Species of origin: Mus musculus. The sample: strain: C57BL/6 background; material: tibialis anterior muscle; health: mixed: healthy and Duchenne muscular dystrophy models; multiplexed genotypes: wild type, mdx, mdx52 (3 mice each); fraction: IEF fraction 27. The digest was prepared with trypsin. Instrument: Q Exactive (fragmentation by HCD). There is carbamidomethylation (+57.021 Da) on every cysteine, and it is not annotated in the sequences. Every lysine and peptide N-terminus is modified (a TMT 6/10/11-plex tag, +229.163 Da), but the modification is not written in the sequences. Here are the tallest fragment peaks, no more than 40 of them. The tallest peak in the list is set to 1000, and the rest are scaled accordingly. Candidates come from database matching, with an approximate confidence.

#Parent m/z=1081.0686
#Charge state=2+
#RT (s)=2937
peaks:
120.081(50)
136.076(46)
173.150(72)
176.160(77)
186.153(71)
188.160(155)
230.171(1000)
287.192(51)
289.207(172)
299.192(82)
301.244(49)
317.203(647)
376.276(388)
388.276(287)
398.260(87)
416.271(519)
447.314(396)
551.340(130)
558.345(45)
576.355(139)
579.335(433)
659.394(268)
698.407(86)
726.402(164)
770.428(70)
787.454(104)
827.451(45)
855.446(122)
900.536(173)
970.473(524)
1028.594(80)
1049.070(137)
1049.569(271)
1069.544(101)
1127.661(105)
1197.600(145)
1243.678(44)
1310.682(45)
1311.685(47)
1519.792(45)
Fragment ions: [(376.276, "y1 +K"), (447.314, "y2 +A"), (576.355, "y3 +E"), (317.203, "b1 +S"), (416.271, "b2 +V"), (579.335, "b3 +Y"), (726.402, "b4 +F"), (855.446, "b5 +E"), (970.473, "b6 +D"), (1069.544, "b7 +V"), (1197.600, "b8 +Q"), (1310.682, "b9 +L"), (558.345, "y3-H2O"), (659.394, "y4-CH4SO"), (787.454, "y5-CH4SO"), (900.536, "y6-CH4SO"), (1028.594, "y7-CH4SO"), (1127.661, "y8-CH4SO"), (398.260, "b2-H2O"), (289.207, "a1"), (388.276, "a2"), (551.340, "a3"), (698.407, "a4"), (827.451, "a5"), (1049.070, "prec-CH4SO++"), (120.081, "imm(F)"), (136.076, "imm(Y)"), (230.171, "intact tag"), (1049.569, "prec-CH4SO++ 13C"), (1311.685, "b9 13C")]
Hits:
1) SVYFEDVQLQM[+15.9949]EAK, probability 99%
Modified residues: oxidation on M11; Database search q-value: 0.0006; Protein match: Eukaryotic elongation factor 2 kinase (Eef2k, O08796); Taxon: Mus musculus; Observed mass: 2160.123 Da; Order not fixed by the main ion series: Q10-M11